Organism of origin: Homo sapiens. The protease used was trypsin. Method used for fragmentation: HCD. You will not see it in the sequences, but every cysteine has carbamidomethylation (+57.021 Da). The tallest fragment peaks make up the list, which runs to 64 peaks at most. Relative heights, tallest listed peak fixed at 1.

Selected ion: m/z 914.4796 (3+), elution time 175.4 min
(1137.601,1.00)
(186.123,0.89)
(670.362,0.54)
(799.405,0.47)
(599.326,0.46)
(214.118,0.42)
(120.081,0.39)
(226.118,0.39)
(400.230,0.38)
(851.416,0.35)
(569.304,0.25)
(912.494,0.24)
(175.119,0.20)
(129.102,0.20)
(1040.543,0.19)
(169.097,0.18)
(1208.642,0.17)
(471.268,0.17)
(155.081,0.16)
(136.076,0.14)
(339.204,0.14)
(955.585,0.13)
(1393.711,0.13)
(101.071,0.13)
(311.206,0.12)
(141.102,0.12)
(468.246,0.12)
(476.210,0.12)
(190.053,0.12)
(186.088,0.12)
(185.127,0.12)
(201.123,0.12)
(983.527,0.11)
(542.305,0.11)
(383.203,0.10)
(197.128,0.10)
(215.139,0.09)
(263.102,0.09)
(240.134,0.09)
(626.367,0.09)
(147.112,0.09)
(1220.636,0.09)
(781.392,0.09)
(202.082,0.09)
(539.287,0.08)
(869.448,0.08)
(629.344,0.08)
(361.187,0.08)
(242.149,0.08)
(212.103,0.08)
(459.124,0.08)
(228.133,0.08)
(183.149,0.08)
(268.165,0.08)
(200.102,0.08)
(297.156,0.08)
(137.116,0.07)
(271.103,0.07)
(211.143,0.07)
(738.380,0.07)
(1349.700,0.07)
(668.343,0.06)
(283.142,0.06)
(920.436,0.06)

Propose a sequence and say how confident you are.
#1 NVFDFLNEKLQGQAPGALEAGAAPAGR 99%

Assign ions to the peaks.
101.071: imm(Q), 120.081: imm(F), 141.102: AP-CO internal, 155.081: PG internal, 169.097: AP internal, 175.119: y1, 185.127: AL internal, 186.088: QG internal, 186.123: a2, 200.102: QA internal, 214.118: b2, 226.118: APG internal, 228.133: LN internal, 240.134: AAP internal, 242.149: LQ internal, 263.102: FD internal, 297.156: QAP internal, 339.204: PGAL internal, 361.187: b3, 383.203: y4-NH3, 400.230: y4, 468.246: PGALE internal, 471.268: y5, 476.210: b4, 542.305: y6, 569.304: y13(2+), 599.326: y7, 670.362: y8, 781.392: y9-H2O, 799.405: y9, 912.494: y10, 983.527: y11, 1040.543: y12, 1137.601: y13, 1208.642: y14, 1220.636: b10, 1393.711: y16